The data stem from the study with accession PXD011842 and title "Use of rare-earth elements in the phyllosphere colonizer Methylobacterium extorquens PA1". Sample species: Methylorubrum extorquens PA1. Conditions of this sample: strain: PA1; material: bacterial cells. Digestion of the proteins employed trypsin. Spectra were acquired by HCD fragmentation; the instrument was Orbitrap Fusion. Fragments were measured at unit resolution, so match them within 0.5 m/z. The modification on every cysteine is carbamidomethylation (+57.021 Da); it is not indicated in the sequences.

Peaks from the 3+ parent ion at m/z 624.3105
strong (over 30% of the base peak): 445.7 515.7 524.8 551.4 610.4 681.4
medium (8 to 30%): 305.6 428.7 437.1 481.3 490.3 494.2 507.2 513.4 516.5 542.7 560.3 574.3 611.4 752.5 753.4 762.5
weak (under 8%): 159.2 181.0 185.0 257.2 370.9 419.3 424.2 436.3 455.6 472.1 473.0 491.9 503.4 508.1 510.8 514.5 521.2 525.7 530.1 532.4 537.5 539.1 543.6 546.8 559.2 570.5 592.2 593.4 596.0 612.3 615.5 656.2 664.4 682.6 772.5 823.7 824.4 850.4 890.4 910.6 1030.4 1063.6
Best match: (carb)-HTHAPSTDASAAAPPLQR
Est. probability: 0.70
Other contenders: nothing close
Measured neutral mass: 1869.910 Da
Fragment assignments:
181.0	b(1)
257.2	y(4)^2
305.6	y(5)^2
419.3	b(3)
445.7	b(8)^2
481.3	b(9)^2
490.3	b(4)
513.4	y(4)
514.5	y(4)+i
515.7	b(10)-H2O^2
524.8	b(10)^2
551.4	b(11)-H2O^2
560.3	b(11)^2
596.0	b(12)^2
610.4	y(5)
611.4	y(5)+i
681.4	y(6)
682.6	y(6)+i
752.5	y(7)
753.4	y(7)+i
823.7	y(8)
890.4	b(8)
910.6	y(9)